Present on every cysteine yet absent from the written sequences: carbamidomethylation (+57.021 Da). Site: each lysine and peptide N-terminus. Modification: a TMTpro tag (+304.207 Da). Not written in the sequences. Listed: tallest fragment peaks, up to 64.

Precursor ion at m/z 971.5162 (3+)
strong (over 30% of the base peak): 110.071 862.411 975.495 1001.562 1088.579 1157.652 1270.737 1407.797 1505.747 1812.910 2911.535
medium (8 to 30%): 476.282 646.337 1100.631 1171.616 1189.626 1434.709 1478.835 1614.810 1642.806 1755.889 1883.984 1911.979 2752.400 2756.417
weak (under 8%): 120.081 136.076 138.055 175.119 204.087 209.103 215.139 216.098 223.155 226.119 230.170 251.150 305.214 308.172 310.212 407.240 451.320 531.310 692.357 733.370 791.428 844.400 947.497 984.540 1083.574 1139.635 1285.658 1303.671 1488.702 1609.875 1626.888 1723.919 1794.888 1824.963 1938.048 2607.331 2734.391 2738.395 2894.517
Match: PEDSEIITNMAHLGVPIVTDSTLR
Match confidence: near certain, 99%
Formula: C120[13C]7H211N31[15N]2O42S
Theoretical neutral mass: 2911.5286 Da
Mass error: -0.6 ppm
Backbone bonds with an ion: 18 of 23
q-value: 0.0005
Source protein: Syntaxin-binding protein 1 (Stxbp1, P61765)
Order not fixed by the main ion series: P1-E2, P16-I17, T19-D20, S21-L23
Peak annotations: [(175.119, "y1"), (476.282, "y4"), (692.357, "y6"), (791.428, "y7"), (1001.562, "y9"), (1100.631, "y10"), (1157.652, "y11"), (1270.737, "y12"), (1407.797, "y13"), (1478.835, "y14"), (1609.875, "y15"), (1723.919, "y16"), (1824.963, "y17"), (1938.048, "y18"), (531.310, "b2"), (646.337, "b3"), (733.370, "b4"), (862.411, "b5"), (975.495, "b6"), (1088.579, "b7"), (1189.626, "b8"), (1303.671, "b9"), (1434.709, "b10"), (1505.747, "b11"), (1642.806, "b12"), (1755.889, "b13"), (1812.910, "b14"), (1911.979, "b15"), (984.540, "y9-NH3"), (1139.635, "y11-H2O"), (844.400, "b5-H2O"), (1171.616, "b8-H2O"), (1285.658, "b9-H2O"), (1794.888, "b14-H2O"), (947.497, "b15-H2O 2+"), (2607.331, "b22-H2O"), (1614.810, "a12"), (1883.984, "a15"), (209.103, "int. AH"), (215.139, "int. IT"), (216.098, "int. TN"), (223.155, "int. HL-CO"), (251.150, "int. HL"), (308.172, "int. HLG"), (310.212, "int. VPI"), (407.240, "int. HLGV"), (110.071, "immonium H"), (305.214, "whole tag")]

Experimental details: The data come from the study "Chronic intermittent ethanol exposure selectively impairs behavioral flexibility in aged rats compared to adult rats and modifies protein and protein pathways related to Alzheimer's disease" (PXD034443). The sample was prepared from Rattus norvegicus. Sample details: material: hippocampus; time: young adult (8 weeks old at start); tmt mix: ethanol gavage and water gavage rats; fraction: 24. The peptides come from proteins digested with trypsin. Instrument of acquisition: Q Exactive HF.